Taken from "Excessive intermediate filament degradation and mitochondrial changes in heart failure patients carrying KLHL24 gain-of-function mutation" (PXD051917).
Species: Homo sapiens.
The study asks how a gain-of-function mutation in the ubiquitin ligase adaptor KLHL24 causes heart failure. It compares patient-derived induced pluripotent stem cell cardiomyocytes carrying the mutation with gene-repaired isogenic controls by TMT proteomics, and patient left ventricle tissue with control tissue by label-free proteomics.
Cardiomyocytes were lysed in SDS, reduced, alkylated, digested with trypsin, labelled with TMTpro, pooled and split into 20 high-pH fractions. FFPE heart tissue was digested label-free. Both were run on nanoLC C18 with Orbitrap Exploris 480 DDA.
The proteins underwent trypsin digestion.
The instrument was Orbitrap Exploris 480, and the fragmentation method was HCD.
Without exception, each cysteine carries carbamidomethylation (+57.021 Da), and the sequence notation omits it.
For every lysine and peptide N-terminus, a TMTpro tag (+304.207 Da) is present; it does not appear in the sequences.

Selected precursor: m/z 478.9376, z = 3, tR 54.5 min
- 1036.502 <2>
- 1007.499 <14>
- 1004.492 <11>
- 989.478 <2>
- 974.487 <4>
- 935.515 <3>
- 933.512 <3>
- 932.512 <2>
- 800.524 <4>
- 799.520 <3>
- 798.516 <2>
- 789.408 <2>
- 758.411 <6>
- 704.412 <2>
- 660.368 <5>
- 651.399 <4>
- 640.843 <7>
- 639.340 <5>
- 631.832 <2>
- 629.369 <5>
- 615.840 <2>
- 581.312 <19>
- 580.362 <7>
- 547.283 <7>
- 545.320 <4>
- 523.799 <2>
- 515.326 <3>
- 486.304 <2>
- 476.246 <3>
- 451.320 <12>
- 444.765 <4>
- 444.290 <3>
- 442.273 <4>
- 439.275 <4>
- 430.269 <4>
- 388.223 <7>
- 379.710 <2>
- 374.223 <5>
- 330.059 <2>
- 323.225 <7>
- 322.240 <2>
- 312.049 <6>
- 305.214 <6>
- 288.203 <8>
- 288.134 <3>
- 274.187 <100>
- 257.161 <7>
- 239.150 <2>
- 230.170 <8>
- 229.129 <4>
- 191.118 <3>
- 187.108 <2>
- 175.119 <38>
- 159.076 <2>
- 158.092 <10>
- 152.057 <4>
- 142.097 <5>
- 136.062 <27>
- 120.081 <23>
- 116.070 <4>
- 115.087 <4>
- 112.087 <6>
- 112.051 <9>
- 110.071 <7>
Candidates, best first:
1) RANELASDVR (0.99)
Modified residues: only the fixed ones
Molecular formula: C53[13C]7H104N18[15N]2O20
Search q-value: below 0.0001
Source protein: Nebulin-related-anchoring protein (NRAP, Q86VF7)
Species: Homo sapiens
Measured neutral mass: 1433.791 Da
Order not shown by the fragments: A2-N3
Fragment annotation:
| m/z | ion |
|---|---|
| 112.087 | immonium R-NH3 |
| 158.092 | y1-NH3 |
| 159.076 | int AS |
| 175.119 | y1 |
| 257.161 | y2-NH3 |
| 274.187 | y2 |
| 305.214 | intact tag |
| 379.710 | b4-NH3(2+) |
| 388.223 | b4(2+) |
| 444.765 | b5(2+) |
| 476.246 | y4 |
| 515.326 | b2-NH3 |
| 523.799 | b7(2+) |
| 547.283 | y5 |
| 581.312 | b8(2+) |
| 629.369 | b3-NH3 |
| 660.368 | y6 |
| 758.411 | b4-NH3 |
| 789.408 | y7 |
| 974.487 | y9 |